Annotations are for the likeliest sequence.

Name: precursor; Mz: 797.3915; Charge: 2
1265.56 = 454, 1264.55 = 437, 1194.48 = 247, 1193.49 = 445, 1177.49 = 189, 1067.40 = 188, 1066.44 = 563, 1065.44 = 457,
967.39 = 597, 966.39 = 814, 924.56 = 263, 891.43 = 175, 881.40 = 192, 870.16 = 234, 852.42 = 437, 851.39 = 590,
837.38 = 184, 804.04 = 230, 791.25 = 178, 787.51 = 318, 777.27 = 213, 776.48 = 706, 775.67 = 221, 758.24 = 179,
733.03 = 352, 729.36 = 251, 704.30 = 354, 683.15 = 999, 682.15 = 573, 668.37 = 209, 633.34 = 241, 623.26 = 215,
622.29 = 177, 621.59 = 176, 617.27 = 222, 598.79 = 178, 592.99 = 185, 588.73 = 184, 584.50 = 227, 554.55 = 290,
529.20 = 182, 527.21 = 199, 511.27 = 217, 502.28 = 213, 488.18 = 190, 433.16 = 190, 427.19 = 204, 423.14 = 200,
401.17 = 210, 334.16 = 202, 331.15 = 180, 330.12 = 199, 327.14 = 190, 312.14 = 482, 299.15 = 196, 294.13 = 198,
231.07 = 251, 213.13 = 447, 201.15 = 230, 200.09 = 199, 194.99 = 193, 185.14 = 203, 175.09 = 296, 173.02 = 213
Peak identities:
ion	m/z
y1	175.09
b2-H2O	213.13
b2	231.07
b3-H2O	312.14
b3	330.12
b4	401.17
y4	488.18
b5-H2O	511.27
b5	529.20
y5	617.27
y12^2	682.15
y6	704.30
y13^2	733.03
y7	851.39
y8	966.39
y8 13C	967.39
y9	1065.44
b11	1177.49
y10	1193.49
y10 13C	1194.48
y11	1264.55
Peptide call: ETVAQVDFSEAIER
Conf.: 99%
Other possibilities: -
Modified residues: none | Molecular formula: C68H108N18O26 | Theoretical neutral mass: 1592.7682 Da | Mass error: +0.1 ppm | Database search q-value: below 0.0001 | Taxon: Trichodesmium erythraeum | Measured neutral mass: 1592.768 Da | Order not shown by the fragments: I12-E13

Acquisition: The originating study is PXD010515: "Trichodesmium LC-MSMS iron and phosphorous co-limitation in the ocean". Source organism: Trichodesmium erythraeum IMS101. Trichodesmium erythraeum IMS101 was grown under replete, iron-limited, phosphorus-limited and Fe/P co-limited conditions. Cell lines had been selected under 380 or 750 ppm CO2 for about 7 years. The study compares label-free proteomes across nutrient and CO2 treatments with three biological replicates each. Conditions of this sample: strain: IMS101. The sample was digested using trypsin. The peptides were measured on Orbitrap Fusion. Low-resolution MS/MS; allow 0.5 m/z on fragment masses.